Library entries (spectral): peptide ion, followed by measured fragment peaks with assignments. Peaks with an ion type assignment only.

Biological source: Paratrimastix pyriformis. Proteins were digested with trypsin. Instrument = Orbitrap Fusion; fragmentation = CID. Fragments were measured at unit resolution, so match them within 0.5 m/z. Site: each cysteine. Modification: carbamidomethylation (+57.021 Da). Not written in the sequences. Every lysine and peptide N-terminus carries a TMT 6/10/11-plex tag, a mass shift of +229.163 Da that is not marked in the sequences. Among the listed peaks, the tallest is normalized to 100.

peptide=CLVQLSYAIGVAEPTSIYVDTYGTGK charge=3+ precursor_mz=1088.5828
peak(376.3, 14) <y1>
peak(433.3, 46) <y2>
peak(534.3, 30) <y3>
peak(591.3, 93) <y4>
peak(592.3, 25) <y4 iso1>
peak(602.4, 18) <b3>
peak(717.1, 68) <y11(2+)>
peak(730.4, 18) <b4>
peak(807.0, 14) <y13-H2O(2+)>
peak(816.1, 68) <y13(2+)>
peak(880.4, 10) <y14(2+)>
peak(912.5, 21) <b6-H2O>
peak(916.0, 15) <y15(2+)>
peak(930.6, 15) <b6>
peak(951.1, 14) <b16-H2O(2+)>
peak(953.5, 10) <y7-NH3>
peak(970.5, 53) <y7>
peak(971.4, 17) <y7 iso1>
peak(985.1, 12) <y17-H2O(2+)>
peak(994.2, 28) <y17(2+)>
peak(1007.6, 31) <b17-H2O(2+)>
peak(1050.6, 15) <y18(2+)>
peak(1069.7, 27) <y8>
peak(1070.5, 18) <y8 iso1>
peak(1075.6, 10) <b7-H2O>
peak(1093.7, 12) <b7>
peak(1147.9, 21) <b19(2+)>
peak(1164.7, 33) <b8>
peak(1165.6, 24) <b8 iso1>
peak(1232.8, 97) <y9>
peak(1233.9, 71) <y9 iso1>
peak(1256.0, 27) <b21(2+)>
peak(1277.8, 87) <b9>
peak(1278.9, 65) <b9 iso1>
peak(1334.7, 15) <b10>
peak(1345.8, 18) <y10>
peak(1416.7, 45) <b24(2+)>
peak(1432.8, 11) <y11>
peak(1433.9, 100) <b11>
peak(1434.8, 71) <b11 iso1>
peak(1504.9, 57) <b12>
peak(1505.9, 44) <b12 iso1>
peak(1612.9, 22) <y13-H2O>
peak(1613.9, 20) <y13-H2O iso1>
peak(1630.9, 71) <y13>
peak(1631.8, 38) <y13 iso1>
peak(1633.9, 100) <b13>
peak(1635.0, 75) <b13 iso1>
peak(1759.9, 26) <y14>
peak(1760.9, 16) <y14 iso1>
peak(1831.0, 15) <y15>
peak(1832.0, 20) <b15>
Conf.: 0.99

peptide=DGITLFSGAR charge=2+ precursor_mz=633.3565
peak(303.2, 5) <y3>
peak(345.2, 50) <b1>
peak(373.1, 10) <y4-NH3>
peak(374.1, 3) <y4-NH3 iso1>
peak(390.2, 8) <y4>
peak(402.3, 16) <b2>
peak(487.4, 19) <a3>
peak(515.3, 35) <b3>
peak(520.3, 15) <y5-NH3>
peak(537.2, 16) <y5>
peak(616.2, 31) <b4>
peak(617.2, 3) <b4 iso1>
peak(624.3, 100) <precursor-H2O(2+)>
peak(650.4, 13) <y6>
peak(711.4, 11) <b5-H2O>
peak(729.3, 57) <b5>
peak(733.4, 8) <y7-H2O>
peak(751.4, 42) <y7>
peak(847.5, 12) <y8-NH3>
peak(864.6, 10) <y8>
peak(876.5, 43) <b6>
peak(903.5, 4) <y9-H2O>
peak(921.6, 77) <y9>
peak(935.5, 8) <a7>
peak(945.5, 5) <b7-H2O>
peak(963.6, 26) <b7>
peak(1002.5, 3) <b8-H2O>
peak(1020.6, 17) <b8>
peak(1091.6, 30) <b9>
peak(1092.5, 5) <b9 iso1>
Conf.: 0.99

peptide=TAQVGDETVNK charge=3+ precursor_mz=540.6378
peak(295.3, 3) <y3(2+)>
peak(345.9, 3) <y4(2+)>
peak(376.2, 10) <y1>
peak(377.1, 1) <y1 iso1>
peak(465.7, 10) <b7(2+)>
peak(473.3, 6) <y2-NH3>
peak(490.3, 86) <y2>
peak(491.2, 13) <y2 iso1>
peak(502.2, 3) <a3>
peak(507.3, 28) <b8-H2O(2+)>
peak(516.3, 28) <b8(2+)>
peak(530.3, 6) <b3>
peak(534.6, 25) <precursor-H2O(3+)>
peak(556.9, 100) <b9-H2O(2+)>
peak(565.9, 29) <b9(2+)>
peak(589.4, 13) <y3>
peak(613.8, 3) <b10-H2O(2+)>
peak(629.4, 6) <b4>
peak(686.5, 4) <b5>
peak(690.5, 4) <y4>
peak(930.5, 4) <b7>
peak(931.7, 1) <b7 iso1>
peak(1031.5, 4) <b8>
peak(1032.6, 1) <b8 iso1>
Conf.: 0.99